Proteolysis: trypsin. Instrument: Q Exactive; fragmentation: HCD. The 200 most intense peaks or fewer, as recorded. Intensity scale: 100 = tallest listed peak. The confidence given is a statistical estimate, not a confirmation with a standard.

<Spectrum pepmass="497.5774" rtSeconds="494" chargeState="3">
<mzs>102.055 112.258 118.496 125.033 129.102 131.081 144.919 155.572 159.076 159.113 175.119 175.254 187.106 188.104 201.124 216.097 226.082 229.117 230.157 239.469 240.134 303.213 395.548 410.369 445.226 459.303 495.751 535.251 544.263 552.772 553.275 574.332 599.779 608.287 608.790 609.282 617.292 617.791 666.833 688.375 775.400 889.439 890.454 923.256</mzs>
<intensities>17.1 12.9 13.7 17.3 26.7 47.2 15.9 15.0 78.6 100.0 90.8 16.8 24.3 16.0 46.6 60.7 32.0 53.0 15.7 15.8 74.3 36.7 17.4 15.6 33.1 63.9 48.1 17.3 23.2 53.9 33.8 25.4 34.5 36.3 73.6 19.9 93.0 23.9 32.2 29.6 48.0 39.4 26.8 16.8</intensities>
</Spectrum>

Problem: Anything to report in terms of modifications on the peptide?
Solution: The answer is no.

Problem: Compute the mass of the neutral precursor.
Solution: The calculation (m/z − 1.00728) × 3 returns 1489.710 Da.

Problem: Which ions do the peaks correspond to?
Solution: y1 +R = 175.12, y2 +K = 303.21, y4 +GV = 459.30, y4++ = 230.16, y5 +D = 574.33, y6 +N = 688.38, y7 +S = 775.40, y8 +N = 889.44, y8++ = 445.23, y9++ +T = 495.75, y10++ +N = 552.77, y11++ +E = 617.29, y12++ +V = 666.83, b2 +AS = 159.08, y10-NH3++ = 544.26, y11-H2O++ = 608.29, y11-NH3++ = 608.79, b3-H2O = 240.13, a2 = 131.08, int(SV-CO) = 159.11, int(SV) = 187.11, int(NT-CO) = 188.10, int(VE-CO) = 201.12, int(NT) = 216.10, int(VE) = 229.12, E immonium = 102.06, y10++ 13C = 553.28, y11++ 13C = 617.79

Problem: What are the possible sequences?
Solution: ASVENTNSNDGVKR
Chance of being right: 99%

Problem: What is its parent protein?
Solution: Complement C3 (LOC106605128, A0ABM3ETF7), residues 918 to 931.

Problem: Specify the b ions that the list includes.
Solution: b2.

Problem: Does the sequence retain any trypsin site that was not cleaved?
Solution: 1, located after K13.